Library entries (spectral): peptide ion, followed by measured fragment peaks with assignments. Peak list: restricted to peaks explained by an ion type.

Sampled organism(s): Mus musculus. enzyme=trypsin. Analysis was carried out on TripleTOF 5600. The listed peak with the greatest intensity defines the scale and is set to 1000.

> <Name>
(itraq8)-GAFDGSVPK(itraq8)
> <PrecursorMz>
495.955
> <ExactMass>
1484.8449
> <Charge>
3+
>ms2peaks
(839.41, 252) b6
(821.41, 398) b6-H2O
(752.39, 252) b5
(695.36, 289) b4
(580.34, 193) b3
(552.35, 118) a3
(548.37, 1000) y2
(451.32, 834) y1
(433.30, 126) y1-H2O
(433.27, 578) b2
(362.23, 261) b1
(305.21, 365) cleaved tag
//
Posterior probability: 99%

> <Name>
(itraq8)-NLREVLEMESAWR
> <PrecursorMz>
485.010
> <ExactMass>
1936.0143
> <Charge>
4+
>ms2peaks
(1289.72, 192) b8
(1158.67, 1000) b7
(1029.63, 452) b6
(1001.64, 235) a6
(916.56, 781) b5
(817.48, 520) b4
(800.46, 231) b4-NH3
(789.49, 286) a4
(648.31, 493) y5
(630.30, 315) y5-H2O
(532.33, 229) b2
(519.26, 811) y4
(432.24, 359) y3
(419.25, 206) b1
(361.20, 273) y2
(344.17, 286) y2-NH3
(305.21, 246) cleaved tag
(175.12, 397) y1
(159.09, 564) immonium W
//
Posterior probability: 99%

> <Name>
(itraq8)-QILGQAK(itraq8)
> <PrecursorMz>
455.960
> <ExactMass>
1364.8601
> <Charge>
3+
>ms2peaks
(716.47, 53) b4
(707.43, 106) y4
(690.41, 40) y4-NH3
(659.44, 67) b3
(546.35, 474) b2
(522.35, 170) y2
(518.35, 122) a2
(451.32, 567) y1
(433.27, 1000) b1
(405.27, 97) a1
(305.21, 190) cleaved tag
//
Posterior probability: 99%